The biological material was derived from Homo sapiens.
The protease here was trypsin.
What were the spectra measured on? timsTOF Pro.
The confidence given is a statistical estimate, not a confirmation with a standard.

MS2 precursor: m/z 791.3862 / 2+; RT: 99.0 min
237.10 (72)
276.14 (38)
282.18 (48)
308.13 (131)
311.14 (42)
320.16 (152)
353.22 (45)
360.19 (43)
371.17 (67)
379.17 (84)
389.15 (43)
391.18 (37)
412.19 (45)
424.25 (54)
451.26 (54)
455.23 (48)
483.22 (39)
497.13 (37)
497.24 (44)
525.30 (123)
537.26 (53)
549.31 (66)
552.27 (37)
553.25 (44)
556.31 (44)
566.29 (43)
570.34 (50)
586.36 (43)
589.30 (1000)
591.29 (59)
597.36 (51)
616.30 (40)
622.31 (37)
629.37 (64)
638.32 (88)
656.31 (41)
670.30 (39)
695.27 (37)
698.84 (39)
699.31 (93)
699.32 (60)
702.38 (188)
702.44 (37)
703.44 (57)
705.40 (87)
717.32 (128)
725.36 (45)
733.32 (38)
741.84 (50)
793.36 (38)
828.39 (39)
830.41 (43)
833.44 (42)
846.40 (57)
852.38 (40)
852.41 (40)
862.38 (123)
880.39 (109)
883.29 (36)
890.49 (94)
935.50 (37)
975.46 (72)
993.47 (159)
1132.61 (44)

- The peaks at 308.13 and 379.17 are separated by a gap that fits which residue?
  The residue mass of alanine (A) is 71.04, which matches the gap of 71.04.

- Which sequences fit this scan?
  TAFYSFYLPIAAAM(ox) - 0.99

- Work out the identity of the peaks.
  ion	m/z
internal-PIA	282.18
y3	308.13
internal-FY	311.14
b3	320.16
internal-PIAA	353.22
y4	379.17
internal-PIAAA	424.25
b4	483.22
y6-CH4SO	525.30
y6	589.30
b6-H2O	699.31
y7	702.38
b6	717.32
b7-H2O	862.38
b7	880.39
b8-H2O	975.46
b8	993.47

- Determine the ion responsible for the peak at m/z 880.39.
  At m/z 880.39: b7, corresponding to the first 7 residues (TAFYSFY), charge 1+.